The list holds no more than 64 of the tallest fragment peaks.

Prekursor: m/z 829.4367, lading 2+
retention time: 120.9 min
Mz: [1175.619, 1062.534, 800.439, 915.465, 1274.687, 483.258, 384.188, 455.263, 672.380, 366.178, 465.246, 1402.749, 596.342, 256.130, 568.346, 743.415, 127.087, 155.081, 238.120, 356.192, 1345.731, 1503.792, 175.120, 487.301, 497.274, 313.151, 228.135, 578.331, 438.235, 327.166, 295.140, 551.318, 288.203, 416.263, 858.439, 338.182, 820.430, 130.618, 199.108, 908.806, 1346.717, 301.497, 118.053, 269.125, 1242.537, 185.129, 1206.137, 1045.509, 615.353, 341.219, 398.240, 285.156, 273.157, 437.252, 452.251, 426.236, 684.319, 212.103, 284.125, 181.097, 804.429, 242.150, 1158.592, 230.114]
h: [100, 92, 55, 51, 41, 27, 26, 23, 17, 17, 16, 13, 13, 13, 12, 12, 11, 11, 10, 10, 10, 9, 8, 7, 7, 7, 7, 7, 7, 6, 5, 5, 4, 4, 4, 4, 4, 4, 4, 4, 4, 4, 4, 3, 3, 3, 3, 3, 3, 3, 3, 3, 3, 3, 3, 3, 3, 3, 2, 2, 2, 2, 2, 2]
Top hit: GPTGAVLFDGAGQAQLR
Certainty: 99%
PTMs: none; Formula: C72H116N22O23; Monoisotopic mass: 1656.8584 Da; Order not shown by the fragments: G1-P2
Assignments: y11 at 1175.619, y10 at 1062.534, y8 at 800.439, b10 at 915.465, y12 at 1274.687, b6 at 483.258, b5 at 384.188, a6 at 455.263, y6 at 672.380, b5-H2O at 366.178, b6-H2O at 465.246, y14 at 1402.749, b7 at 596.342, b3 at 256.130, a7 at 568.346, b8 at 743.415, a2 at 127.087, b2 at 155.081, b3-H2O at 238.120, a5 at 356.192, y13 at 1345.731, y15 at 1503.792, y1 at 175.120, y4 at 487.301, b4 at 313.151, a3 at 228.135, b7-H2O at 578.331, int(PTGA) at 327.166, b4-H2O at 295.140, y2 at 288.203, y3 at 416.263, b9 at 858.439, precursor-H2O++ at 820.430, int(PT) at 199.108, y10-NH3 at 1045.509, y5 at 615.353, int(GAVL) at 341.219, a4 at 285.156, int(PTGAV) at 426.236, int(TGA-H2O) at 212.103, int(PT-H2O) at 181.097, int(QL) at 242.150, y11-NH3 at 1158.592, int(TGA) at 230.114

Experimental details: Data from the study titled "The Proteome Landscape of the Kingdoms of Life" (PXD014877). Sample conditions: organism: Gallus gallus; fraction: high-pH fraction 7. Digestion was done with trypsin. Mass spectrometer: Q Exactive. Fragmentation method: HCD.